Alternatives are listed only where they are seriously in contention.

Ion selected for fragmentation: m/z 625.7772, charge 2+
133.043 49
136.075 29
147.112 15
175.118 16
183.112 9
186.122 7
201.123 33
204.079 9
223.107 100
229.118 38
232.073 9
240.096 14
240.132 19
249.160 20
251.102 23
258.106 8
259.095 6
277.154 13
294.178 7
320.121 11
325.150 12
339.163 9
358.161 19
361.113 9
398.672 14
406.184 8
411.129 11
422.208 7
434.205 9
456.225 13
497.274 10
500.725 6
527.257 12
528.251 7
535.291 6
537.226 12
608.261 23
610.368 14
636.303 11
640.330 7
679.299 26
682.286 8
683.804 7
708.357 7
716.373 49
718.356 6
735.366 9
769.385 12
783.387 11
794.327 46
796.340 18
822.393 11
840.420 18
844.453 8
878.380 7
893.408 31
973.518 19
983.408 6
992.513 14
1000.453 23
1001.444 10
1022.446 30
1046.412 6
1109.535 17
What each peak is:
imm. C(cam) 133.04
imm. Y 136.08
a(2) 223.11
b(2) 251.10
b(3) 411.13
y(4) 456.23
y(9)^2 500.73
y(5) 527.26
y(6) 640.33
y(7) 769.39
y(8) 840.42
y(9)-NH3 983.41
y(9) 1000.45
ID: SYC[Carbamidomethyl]AEIAHNVS
Conf.: firm
PTMs: carbamidomethylation on C3
Calculated monoisotopic mass: 1249.5397 Da
Share of listed intensity explained: 29%
Bonds covered: 6 of 10
Neutral mass: 1249.540 Da

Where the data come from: The specimen is from Cricetulus griseus. Conditions of this sample: strain: CHO-K1 (monoclonal antibody producing); material: cells; medium: SFM-II; treatment: 37 °C (no shift). The digest was prepared with trypsin. How were the spectra acquired? On Orbitrap Eclipse, using HCD.